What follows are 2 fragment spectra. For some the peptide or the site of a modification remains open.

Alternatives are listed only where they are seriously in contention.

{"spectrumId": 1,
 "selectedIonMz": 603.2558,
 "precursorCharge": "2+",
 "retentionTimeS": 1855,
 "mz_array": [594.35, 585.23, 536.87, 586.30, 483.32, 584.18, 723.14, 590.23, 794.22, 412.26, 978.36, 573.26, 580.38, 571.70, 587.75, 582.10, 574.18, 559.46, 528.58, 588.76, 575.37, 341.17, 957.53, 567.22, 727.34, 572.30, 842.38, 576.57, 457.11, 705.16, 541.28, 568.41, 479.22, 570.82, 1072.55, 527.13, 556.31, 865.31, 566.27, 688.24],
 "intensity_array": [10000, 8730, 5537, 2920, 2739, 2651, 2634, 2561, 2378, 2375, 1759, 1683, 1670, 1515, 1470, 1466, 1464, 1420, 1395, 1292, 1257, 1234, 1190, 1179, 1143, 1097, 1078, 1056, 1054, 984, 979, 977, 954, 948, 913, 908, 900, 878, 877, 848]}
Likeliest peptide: VKLAADEDDDD (99%)
Mods: none
Chemical formula: C48H76N12O24
Monoisotopic mass: 1204.5095 Da
Cleavages seen: 8 of 10
Species: Homo sapiens
Observed mass: 1204.497 Da
Cleavage: one end was not made by the enzyme
Peak annotations:
- 723.14: y(6)
- 794.22: y(7)
- 865.31: y(8)
- 978.36: y(9)
- 341.17: b(3)
- 412.26: b(4)
- 483.32: b(5)
- 727.34: b(7)
- 842.38: b(8)
- 957.53: b(9)
- 1072.55: b(10)
- 536.87: b(10) 2+
- 705.16: y(6)-H2O
- 580.38: b(6)-H2O
- 479.22: y(4) or b(9) 2+
- 594.35: parent-H2O 2+

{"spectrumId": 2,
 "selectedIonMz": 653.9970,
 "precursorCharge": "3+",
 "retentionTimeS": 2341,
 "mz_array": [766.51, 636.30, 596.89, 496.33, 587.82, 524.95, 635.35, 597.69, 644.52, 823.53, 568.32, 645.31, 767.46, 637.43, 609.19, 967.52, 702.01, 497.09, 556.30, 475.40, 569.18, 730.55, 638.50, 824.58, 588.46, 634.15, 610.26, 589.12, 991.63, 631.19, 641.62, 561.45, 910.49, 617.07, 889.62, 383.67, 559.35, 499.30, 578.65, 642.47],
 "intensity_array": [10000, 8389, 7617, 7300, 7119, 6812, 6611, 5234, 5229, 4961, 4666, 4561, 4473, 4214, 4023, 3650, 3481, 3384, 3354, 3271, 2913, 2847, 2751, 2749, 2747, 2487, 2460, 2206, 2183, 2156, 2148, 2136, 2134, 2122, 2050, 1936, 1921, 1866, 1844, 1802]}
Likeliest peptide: unassigned
Observed mass: 1958.969 Da

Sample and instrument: In terms of species, the sample is from Homo sapiens. The peptides result from digestion with trypsin. Run on LTQ Orbitrap Velos, fragmented with CID. The fragment scans are low resolution (about ±0.5 m/z).